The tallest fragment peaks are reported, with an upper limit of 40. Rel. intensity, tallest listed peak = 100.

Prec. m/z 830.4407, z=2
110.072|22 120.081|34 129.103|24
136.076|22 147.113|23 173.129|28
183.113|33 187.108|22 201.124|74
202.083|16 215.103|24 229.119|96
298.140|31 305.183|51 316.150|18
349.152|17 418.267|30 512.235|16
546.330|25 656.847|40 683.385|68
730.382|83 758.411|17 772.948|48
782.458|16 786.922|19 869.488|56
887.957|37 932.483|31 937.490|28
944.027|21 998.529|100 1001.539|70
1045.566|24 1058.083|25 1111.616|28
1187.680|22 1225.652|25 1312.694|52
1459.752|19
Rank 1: SLFSNIESVHQISAK - very strong, 99%
Monoisotopic mass: 1658.8628 Da
Precursor mass error: +2.4 ppm
Bond coverage: 13 of 14
Source protein: Rho guanine nucleotide exchange factor 38 (ARHGEF38, Q9NXL2)
Position in protein: 136-150
Protein's organism: Homo sapiens
Assigned peaks:
147.113: y(1)
305.183: y(3)
418.267: y(4)
546.330: y(5)
683.385: y(6)
782.458: y(7)
869.488: y(8)
998.529: y(9)
1111.616: y(10)
1225.652: y(11)
1312.694: y(12)
656.847: y(12)^2+
1459.752: y(13)
730.382: y(13)^2+
786.922: y(14)^2+
201.124: b(2)
129.103: y(1)-H2O
183.113: b(2)-H2O
173.129: a(2)
187.108: internal SV
202.083: internal SN
298.140: internal ESV-H2O
316.150: internal ESV
349.152: internal FSN
110.072: imm(H)
120.081: imm(F)

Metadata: Derived from Homo sapiens. Tandem mass spectra were obtained by HCD.